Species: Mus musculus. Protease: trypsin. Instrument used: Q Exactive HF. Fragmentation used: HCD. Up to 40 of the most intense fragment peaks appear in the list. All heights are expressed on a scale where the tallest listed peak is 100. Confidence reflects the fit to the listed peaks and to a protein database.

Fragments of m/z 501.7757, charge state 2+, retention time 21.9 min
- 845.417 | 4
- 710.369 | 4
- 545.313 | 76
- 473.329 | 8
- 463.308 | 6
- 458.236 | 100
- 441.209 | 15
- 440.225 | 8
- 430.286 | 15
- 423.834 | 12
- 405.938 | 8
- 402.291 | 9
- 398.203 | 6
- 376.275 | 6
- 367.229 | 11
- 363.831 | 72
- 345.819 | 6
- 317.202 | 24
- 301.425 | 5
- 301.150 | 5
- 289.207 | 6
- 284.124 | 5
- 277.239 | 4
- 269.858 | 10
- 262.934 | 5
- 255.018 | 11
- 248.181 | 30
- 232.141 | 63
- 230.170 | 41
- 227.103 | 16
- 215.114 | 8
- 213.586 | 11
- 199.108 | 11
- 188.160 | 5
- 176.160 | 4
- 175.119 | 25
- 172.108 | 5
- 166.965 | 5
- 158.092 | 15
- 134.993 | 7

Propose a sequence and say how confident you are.
[TMT6plex]-SLDPEGR
Confidence: firm

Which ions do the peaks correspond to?
175.119	y1
232.141	y2
458.236	y4
317.202	b1
430.286	b2
545.313	b3
158.092	y1-NH3
215.114	y2-NH3
440.225	y4-H2O
441.209	y4-NH3
289.207	a1
402.291	a2
199.108	internal PE-CO
227.103	internal PE
284.124	internal PEG
230.170	cleaved tag